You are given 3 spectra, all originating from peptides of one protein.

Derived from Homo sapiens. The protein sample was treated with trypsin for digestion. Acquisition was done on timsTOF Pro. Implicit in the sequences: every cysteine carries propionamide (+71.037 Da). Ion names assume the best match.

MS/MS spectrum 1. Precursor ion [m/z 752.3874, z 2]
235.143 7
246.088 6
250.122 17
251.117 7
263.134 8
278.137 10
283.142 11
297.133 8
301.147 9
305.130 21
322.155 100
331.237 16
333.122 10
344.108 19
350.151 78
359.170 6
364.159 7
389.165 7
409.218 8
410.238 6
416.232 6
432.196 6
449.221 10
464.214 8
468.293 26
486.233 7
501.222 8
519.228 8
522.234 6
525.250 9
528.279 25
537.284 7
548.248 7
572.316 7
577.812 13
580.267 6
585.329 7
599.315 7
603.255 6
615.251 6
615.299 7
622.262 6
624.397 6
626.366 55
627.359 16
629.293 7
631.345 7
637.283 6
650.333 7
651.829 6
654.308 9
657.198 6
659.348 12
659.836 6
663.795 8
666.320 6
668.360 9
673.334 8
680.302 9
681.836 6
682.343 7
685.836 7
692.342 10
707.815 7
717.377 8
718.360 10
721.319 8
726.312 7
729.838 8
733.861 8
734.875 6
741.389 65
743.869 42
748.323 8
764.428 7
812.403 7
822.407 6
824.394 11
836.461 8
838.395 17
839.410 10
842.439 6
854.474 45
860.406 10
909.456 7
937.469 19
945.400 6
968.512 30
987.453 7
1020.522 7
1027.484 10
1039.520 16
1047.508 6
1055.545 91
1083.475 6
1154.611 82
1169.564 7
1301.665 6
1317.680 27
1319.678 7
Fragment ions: 331.24 -> y3 +IAK; 468.29 -> y4 +H; 626.37 -> y6 +GT; 741.39 -> y7 +D; 854.47 -> y8 +I; 968.51 -> y9 +N; 1055.55 -> y10 +S; 528.28 -> y10^2+; 1154.61 -> y11 +V; 577.81 -> y11^2+; 1317.68 -> y12 +Y; 659.35 -> y12^2+; 350.15 -> b2 +WY; 449.22 -> b3 +V; 836.46 -> y8-18; 650.33 -> y12-18^2+; 860.41 -> b7-18; 322.16 -> a2; 743.87 -> prec-17^2+; 409.22 -> internal GTHI; 464.21 -> internal YVSN
Matches:
* WYVSNIDGTHIAK (prob. 0.99)

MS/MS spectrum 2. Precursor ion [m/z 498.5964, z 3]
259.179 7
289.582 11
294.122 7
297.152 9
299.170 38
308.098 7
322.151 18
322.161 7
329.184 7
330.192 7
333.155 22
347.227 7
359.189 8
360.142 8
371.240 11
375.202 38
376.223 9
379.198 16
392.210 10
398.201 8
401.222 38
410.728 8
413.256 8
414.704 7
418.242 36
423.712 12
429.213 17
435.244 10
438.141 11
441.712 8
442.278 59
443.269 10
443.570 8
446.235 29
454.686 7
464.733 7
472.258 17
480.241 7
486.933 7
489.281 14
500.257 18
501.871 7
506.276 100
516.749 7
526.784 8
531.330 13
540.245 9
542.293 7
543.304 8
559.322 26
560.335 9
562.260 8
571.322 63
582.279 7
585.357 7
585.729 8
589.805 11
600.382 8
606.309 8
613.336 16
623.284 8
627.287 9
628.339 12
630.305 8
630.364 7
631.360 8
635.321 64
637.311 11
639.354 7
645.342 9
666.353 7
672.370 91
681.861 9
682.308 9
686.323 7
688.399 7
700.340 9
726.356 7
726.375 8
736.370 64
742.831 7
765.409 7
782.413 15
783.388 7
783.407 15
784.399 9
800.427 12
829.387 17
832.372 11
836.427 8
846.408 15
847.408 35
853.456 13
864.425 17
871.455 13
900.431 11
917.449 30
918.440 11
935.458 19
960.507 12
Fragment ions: 322.15 -> y2 +M[Oxidation]R; 435.24 -> y3 +L; 506.28 -> y4 +A; 635.32 -> y5 +E; 736.37 -> y6 +T; 864.43 -> y7 +Q; 935.46 -> y8 +A; 299.17 -> b3 +LAN; 446.24 -> b4 +F; 559.32 -> b5 +L; 630.36 -> b6 +A; 371.24 -> y3-64; 442.28 -> y4-64; 571.32 -> y5-64; 672.37 -> y6-64; 800.43 -> y7-64; 846.41 -> y7-18; 847.41 -> y7-17; 423.71 -> y7-18^2+; 917.45 -> y8-18; 918.44 -> y8-17; 589.81 -> y10-17^2+; 429.21 -> b4-17; 542.29 -> b5-17; 613.34 -> b6-17; 531.33 -> a5; 333.16 -> internal ANF; 375.20 -> internal NFL
Matches:
* LANFLAQTEALM[Oxidation]R (prob. 0.99)

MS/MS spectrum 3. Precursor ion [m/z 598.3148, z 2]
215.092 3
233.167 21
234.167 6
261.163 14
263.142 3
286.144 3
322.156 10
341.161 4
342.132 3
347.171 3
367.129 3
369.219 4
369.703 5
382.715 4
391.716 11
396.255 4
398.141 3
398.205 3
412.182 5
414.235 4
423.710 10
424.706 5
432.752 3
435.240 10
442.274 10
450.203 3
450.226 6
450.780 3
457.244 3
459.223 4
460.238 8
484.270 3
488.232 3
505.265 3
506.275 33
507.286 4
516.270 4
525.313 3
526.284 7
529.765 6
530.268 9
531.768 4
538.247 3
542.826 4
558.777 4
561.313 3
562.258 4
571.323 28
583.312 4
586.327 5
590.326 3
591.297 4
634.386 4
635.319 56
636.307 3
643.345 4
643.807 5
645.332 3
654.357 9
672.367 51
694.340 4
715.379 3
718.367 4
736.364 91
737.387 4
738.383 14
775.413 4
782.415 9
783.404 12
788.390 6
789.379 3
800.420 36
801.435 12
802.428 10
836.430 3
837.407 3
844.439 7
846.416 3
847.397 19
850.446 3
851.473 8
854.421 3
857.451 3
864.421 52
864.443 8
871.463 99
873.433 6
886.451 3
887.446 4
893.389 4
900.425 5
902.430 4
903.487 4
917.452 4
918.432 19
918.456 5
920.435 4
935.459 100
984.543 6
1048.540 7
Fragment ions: 322.16 -> y2 +M[Oxidation]R; 435.24 -> y3 +L; 506.28 -> y4 +A; 635.32 -> y5 +E; 736.36 -> y6 +T; 864.42 -> y7 +Q; 935.46 -> y8 +A; 1048.54 -> y9 +L; 261.16 -> b2 +FL; 561.31 -> b5 +AQT; 442.27 -> y4-64; 571.32 -> y5-64; 672.37 -> y6-64; 718.37 -> y6-18; 800.42 -> y7-64; 846.42 -> y7-18; 847.40 -> y7-17; 423.71 -> y7-18^2+; 871.46 -> y8-64; 917.45 -> y8-18; 918.43 -> y8-17; 459.22 -> y8-18^2+; 984.54 -> y9-64; 516.27 -> y9-17^2+; 857.45 -> b8-17; 233.17 -> a2; 414.24 -> internal LAQT
Matches:
* FLAQTEALM[Oxidation]R (prob. 0.99)

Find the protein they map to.
Glucose-6-phosphate isomerase (GPI, P06744).

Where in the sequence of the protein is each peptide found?
WYVSNIDGTHIAK (182-194), LANFLAQTEALMR (426-438), FLAQTEALMR (429-438).

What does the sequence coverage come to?
26 of its 558 residues (5%).